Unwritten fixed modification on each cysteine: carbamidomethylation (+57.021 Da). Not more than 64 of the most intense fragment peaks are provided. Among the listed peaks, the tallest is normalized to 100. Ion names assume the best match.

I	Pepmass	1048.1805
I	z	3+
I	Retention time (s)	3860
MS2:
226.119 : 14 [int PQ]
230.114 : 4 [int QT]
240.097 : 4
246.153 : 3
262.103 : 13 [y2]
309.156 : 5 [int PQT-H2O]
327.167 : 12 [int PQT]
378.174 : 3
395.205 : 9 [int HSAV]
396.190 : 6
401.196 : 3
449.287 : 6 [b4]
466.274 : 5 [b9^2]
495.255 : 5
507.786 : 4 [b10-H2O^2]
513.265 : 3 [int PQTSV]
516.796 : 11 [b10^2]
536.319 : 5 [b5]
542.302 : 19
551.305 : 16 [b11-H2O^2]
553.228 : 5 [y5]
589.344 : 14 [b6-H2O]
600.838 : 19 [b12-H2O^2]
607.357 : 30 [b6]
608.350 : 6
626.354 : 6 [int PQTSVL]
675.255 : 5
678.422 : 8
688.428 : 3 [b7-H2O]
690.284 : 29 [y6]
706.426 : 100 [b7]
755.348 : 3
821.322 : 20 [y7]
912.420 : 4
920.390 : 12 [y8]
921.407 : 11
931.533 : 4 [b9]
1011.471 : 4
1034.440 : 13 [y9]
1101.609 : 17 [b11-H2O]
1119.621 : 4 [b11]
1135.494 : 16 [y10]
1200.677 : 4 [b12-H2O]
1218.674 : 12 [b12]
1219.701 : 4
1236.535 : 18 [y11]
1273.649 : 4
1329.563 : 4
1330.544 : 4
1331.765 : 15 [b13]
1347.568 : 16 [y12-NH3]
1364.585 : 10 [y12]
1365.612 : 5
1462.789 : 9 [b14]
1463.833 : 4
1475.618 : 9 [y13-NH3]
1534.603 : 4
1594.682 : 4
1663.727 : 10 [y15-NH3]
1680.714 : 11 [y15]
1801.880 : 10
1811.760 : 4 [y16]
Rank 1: VVIHSAVPQTSVLMSTQQTTNVMHAGYDQ (confidence 50%); else VVIHSAVPQTSVIMSTQQTTNVMHAGYDQ (confidence 50%)
These differ only by I and L, which have the same mass.

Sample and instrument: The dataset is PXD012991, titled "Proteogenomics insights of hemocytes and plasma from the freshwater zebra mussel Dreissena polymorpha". Sample species: Dreissena polymorpha. Digestion protease: trypsin. Which instrument? Q Exactive.